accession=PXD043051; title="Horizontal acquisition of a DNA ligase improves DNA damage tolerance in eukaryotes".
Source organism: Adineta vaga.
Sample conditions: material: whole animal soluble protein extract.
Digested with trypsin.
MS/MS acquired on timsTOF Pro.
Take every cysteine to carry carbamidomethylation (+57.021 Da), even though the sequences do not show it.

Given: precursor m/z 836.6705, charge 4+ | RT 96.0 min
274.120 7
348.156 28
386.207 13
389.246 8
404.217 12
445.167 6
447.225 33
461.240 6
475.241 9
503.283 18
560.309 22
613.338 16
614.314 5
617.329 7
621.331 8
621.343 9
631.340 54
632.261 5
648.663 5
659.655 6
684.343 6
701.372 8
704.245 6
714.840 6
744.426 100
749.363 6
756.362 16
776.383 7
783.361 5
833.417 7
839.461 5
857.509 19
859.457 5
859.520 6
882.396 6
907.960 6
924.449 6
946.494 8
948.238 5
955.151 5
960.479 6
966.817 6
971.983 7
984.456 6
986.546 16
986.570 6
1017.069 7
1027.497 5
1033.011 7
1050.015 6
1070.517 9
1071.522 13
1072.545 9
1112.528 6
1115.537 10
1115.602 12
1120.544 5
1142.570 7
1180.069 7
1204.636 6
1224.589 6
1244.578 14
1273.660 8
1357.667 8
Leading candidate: AFEVIGDVQNEIDRLNEQASEEILQVEQK, high, 99%
Molecular formula: C143H231N39O53; Intensity explained: 56%; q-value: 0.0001
Peak assignments:
274.120 7 unknown
348.156 28 b3
386.207 13 y3-H2O
389.246 8 unknown
404.217 12 y3
445.167 6 unknown
447.225 33 b4
461.240 6 unknown
475.241 9 unknown
503.283 18 y4
560.309 22 b5
613.338 16 y5-H2O
614.314 5 y5-NH3
617.329 7 b6
621.331 8 unknown
621.343 9 unknown
631.340 54 y5
632.261 5 unknown
648.663 5 unknown
659.655 6 unknown
684.343 6 unknown
701.372 8 y12++
704.245 6 unknown
714.840 6 unknown
744.426 100 y6
749.363 6 unknown
756.362 16 unknown
776.383 7 unknown
783.361 5 unknown
833.417 7 unknown
839.461 5 unknown
857.509 19 y7
859.457 5 unknown
859.520 6 unknown
882.396 6 unknown
907.960 6 unknown
924.449 6 unknown
946.494 8 unknown
948.238 5 unknown
955.151 5 unknown
960.479 6 unknown
966.817 6 unknown
971.983 7 b17++
984.456 6 unknown
986.546 16 y8
986.570 6 unknown
1017.069 7 unknown
1027.497 5 b18-NH3++
1033.011 7 unknown
1050.015 6 unknown
1070.517 9 unknown
1071.522 13 b19++
1072.545 9 unknown
1112.528 6 unknown
1115.537 10 unknown
1115.602 12 y9
1120.544 5 unknown
1142.570 7 unknown
1180.069 7 unknown
1204.636 6 unknown
1224.589 6 unknown
1244.578 14 unknown
1273.660 8 y11
1357.667 8 unknown